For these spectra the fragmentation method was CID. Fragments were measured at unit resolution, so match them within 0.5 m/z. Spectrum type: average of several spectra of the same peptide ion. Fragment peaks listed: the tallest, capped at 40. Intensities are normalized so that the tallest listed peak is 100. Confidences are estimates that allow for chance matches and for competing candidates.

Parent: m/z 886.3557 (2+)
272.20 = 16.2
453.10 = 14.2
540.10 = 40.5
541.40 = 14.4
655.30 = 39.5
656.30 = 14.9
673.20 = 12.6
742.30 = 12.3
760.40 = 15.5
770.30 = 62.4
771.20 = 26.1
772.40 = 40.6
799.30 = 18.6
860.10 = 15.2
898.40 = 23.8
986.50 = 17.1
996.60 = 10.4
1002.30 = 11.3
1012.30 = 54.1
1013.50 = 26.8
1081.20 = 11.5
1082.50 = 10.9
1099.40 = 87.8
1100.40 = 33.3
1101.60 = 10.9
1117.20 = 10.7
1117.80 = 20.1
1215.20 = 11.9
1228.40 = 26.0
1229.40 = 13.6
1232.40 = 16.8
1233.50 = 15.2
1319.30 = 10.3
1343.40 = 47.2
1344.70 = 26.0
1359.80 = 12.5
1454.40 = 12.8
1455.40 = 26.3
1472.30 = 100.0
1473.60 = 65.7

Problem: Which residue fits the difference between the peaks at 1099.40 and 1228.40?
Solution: They sit 129.00 apart, and that matches glutamate (E) (residue mass 129.04).

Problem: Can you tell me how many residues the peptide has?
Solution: The peptide has 14 residues.

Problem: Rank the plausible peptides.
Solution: WIEDESNQDDSYDR
How sure: secure, 99%
Not ruled out: none

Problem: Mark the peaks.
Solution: 272.20: a2, 453.10: y3, 540.10: y4, 541.40: y9-H2O^2, 655.30: y5, 656.30: y5 13C, 673.20: b5, 742.30: b6-H2O, 760.40: b6, 770.30: y6, 771.20: y6 13C, 898.40: y7, 1002.30: b8, 1012.30: y8, 1082.50: y9-NH3, 1099.40: y9, 1100.40: y9 13C, 1117.20: b9, 1228.40: y10, 1229.40: y10 13C, 1232.40: b10, 1233.50: b10 13C, 1319.30: b11, 1343.40: y11, 1454.40: y12-H2O or a12, 1455.40: y12-NH3, 1472.30: y12

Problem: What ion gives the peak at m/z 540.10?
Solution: m/z 540.10 is y4: the last 4 residues (SYDR), charge 1+.

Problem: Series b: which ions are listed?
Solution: b5, b6, b8, b9, b10 and b11.